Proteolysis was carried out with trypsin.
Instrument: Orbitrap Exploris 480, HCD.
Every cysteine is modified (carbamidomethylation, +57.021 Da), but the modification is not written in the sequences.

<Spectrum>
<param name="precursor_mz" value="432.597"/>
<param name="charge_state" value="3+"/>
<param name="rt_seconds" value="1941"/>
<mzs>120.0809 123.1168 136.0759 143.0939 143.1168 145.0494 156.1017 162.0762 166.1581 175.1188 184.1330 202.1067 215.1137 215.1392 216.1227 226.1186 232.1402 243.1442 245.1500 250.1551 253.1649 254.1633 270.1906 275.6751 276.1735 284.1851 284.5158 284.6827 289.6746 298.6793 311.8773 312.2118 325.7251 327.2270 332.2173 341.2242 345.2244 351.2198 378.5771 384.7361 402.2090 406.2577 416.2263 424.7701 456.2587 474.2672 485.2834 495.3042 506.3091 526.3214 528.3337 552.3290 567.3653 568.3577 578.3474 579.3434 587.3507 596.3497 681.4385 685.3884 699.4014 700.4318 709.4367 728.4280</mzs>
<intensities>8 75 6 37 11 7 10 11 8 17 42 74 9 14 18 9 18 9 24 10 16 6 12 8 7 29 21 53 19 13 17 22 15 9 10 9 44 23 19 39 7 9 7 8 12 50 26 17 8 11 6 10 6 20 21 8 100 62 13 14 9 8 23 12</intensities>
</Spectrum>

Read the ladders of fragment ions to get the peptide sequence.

The 3+ precursor at m/z 432.597 corresponds to a neutral mass of 1294.769 Da.

Take water plus a proton (19.018) as the start and read the y series from the C-terminus:
y1 175.1188: +156.1010 = R
y2 232.1402: +57.0214 = G
y3 345.2244: +113.0842 = L/I
y4 474.2672: +129.0428 = E
y5 587.3507: +113.0835 = L/I
y6 700.4318: +113.0811 = L/I
Subtract the last y ion from the whole peptide (MH+): 595.34 = a gap that this step does not resolve

b ladder, starting at 1.007 for a proton, read from the N-terminus:
b2 270.1906: +269.1833 = possibly L/I + R (order not shown)
b4 495.3042: +225.1136 = possibly P + Q (order not shown)
b5 596.3497: +101.0455 = T
b6 709.4367: +113.0870 = L/I

Together the steps give [269.1833 Da][225.1136 Da]TLLELGR, with each open stretch written as its mass. Any L could be I.

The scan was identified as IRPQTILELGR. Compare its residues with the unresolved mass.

269.1833 = IR (calculated 269.185)
225.1136 = PQ (calculated 225.111)
Its calculated mass is 1294.772 Da, and the precursor gives 1294.769.

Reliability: confident
Explained peaks:
  175.1188 y1
  215.1137 y2-NH3
  232.1402 y2
  253.1649 b2-NH3
  270.1906 b2
  289.6746 b5-H2O²⁺
  298.6793 b5²⁺
  345.2244 y3
  456.2587 y4-H2O
  474.2672 y4
  495.3042 b4
  552.3290 b10-H2O²⁺
  568.3577 a5
  587.3507 y5
  596.3497 b5
  681.4385 a6
  700.4318 y6
  709.4367 b6